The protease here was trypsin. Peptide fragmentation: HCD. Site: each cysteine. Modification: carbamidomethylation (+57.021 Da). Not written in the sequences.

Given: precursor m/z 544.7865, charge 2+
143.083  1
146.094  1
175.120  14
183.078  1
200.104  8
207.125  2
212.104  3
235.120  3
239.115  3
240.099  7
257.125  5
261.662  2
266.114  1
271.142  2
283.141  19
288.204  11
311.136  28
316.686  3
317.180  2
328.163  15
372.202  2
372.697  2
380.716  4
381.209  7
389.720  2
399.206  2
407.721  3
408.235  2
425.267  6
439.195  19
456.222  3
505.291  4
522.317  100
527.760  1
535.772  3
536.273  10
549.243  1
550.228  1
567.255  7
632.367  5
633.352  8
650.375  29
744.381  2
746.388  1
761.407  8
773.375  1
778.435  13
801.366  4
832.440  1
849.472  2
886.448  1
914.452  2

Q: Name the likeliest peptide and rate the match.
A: (-17.03)-QGAAQQPHLR (99%)

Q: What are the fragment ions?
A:
522.317,y4
650.375,y5
311.136,b4
439.195,b5
283.141,a4
328.163,int AQQ
175.120,y1
778.435,y6
288.204,y2
536.273,precursor-17(2+)
761.407,y6-17
633.352,y5-17
200.104,int AQ
567.255,b6
240.099,b3
381.209,y6-17(2+)
425.267,y3
257.125,int QQ
801.366,b8
505.291,y4-17
235.120,int PH
212.104,a3
271.142,int AAQ
914.452,b9
317.180,y5-17(2+)
849.472,y7
207.125,int PH-28
408.235,y3-17
389.720,y6(2+)
550.228,b6-17
773.375,a8
143.083,int AA
832.440,y7-17
549.243,b6-18